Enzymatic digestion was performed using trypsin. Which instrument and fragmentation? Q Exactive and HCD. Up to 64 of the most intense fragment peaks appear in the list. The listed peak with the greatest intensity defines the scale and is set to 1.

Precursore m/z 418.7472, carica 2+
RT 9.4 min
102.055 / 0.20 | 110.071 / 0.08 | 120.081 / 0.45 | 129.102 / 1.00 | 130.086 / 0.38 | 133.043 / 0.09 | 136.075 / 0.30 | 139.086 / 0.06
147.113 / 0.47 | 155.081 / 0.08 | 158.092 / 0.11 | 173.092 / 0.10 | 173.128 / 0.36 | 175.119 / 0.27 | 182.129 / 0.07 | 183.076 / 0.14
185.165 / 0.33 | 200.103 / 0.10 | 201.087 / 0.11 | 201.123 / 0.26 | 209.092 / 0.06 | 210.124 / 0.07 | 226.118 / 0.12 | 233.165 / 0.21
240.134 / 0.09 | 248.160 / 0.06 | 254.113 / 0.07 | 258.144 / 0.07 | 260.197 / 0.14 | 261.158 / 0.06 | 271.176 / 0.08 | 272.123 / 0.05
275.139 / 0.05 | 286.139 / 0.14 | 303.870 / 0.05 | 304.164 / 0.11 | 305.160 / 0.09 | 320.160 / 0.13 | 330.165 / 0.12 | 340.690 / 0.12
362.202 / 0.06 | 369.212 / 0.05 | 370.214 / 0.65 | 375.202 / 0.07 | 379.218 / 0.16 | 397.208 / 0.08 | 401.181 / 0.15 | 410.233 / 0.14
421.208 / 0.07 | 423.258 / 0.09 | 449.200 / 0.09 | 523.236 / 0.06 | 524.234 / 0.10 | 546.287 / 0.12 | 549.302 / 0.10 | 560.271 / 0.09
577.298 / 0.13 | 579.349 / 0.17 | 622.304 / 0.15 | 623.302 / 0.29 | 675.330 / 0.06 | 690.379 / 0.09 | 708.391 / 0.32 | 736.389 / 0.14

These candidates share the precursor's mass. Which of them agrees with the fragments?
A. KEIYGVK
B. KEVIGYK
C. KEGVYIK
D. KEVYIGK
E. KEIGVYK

Select C (KEGVYIK). Matched b and y ions stand at 5 for A, 5 for B, 8 for C, 5 for D and 5 for E.

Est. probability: 99%
Explained peaks: 129.10 -> y1-H2O; 147.11 -> y1; 130.09 -> y1-NH3; 708.39 -> y6; 136.08 -> imm Y; 102.06 -> imm E; 579.35 -> y5; 286.14 -> int EGV; 410.23 -> parent-NH3 2+; 260.20 -> y2; 320.16 -> int GVY; 577.30 -> b5; 549.30 -> a5; 560.27 -> b5-NH3; 690.38 -> b6; 449.20 -> int EGVY; 240.13 -> b2-H2O; 423.26 -> y3; 397.21 -> b4-NH3; 258.14 -> b2